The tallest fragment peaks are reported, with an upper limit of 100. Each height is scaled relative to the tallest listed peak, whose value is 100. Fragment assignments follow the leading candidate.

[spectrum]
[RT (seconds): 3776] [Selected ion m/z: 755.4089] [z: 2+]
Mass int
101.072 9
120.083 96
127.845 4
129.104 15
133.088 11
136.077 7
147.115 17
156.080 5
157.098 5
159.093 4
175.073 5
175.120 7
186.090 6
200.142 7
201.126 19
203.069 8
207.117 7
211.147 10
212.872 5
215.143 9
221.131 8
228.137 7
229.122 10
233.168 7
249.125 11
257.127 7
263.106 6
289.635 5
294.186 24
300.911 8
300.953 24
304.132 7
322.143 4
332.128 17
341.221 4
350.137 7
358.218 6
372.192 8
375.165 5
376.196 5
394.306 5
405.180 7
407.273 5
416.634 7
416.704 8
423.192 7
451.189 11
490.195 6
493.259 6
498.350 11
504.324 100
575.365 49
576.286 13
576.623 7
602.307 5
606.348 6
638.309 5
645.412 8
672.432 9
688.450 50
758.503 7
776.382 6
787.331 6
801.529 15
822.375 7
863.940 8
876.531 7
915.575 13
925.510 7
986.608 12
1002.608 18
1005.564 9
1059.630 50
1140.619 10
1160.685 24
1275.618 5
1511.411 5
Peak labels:
y4 504.32
F immonium 120.08
y6 688.45
y10 1059.63
y5 575.37
y2 294.19
y11 1160.69
y9 1002.61
y1 147.12
b3-H2O 332.13
y7 801.53
y1-H2O 129.10
y8 915.58
int(FT) 249.13
b4 451.19
int(PL) 211.15
int(FT-CO) 221.13
int(GSNI) 372.19
b2 203.07
int(NI-CO) 200.14
int(NI) 228.14
b8 822.38
a4 423.19
b3 350.14
int(PLF) 358.22
b5-H2O 490.20
a2 175.07
y3 407.27
int(NII) 341.22
a3 322.14
Suggested sequence: N[+0.9840]SFTGSNIIAPLFK
Assignment confidence: 99%
Modifications: deamidation on N1 | Elemental formula: C70H108N16O21 | Calculated monoisotopic mass: 1508.7875 Da | Mass error: +10.4 ppm | Matched intensity: 63% | Cleavages seen: 12 of 13 | Taxon: Leuconostoc gasicomitatum | Neutral mass: 1508.803 Da | Order taken from the database: N1-S2

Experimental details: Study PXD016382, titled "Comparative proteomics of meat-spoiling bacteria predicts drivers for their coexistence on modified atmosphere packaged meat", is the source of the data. Sample conditions: material: bacterial cells; medium: meat simulation medium; time: exponential growth phase. The peptides result from digestion with trypsin. The spectra come from Q Exactive HF-X, and fragmentation was by HCD.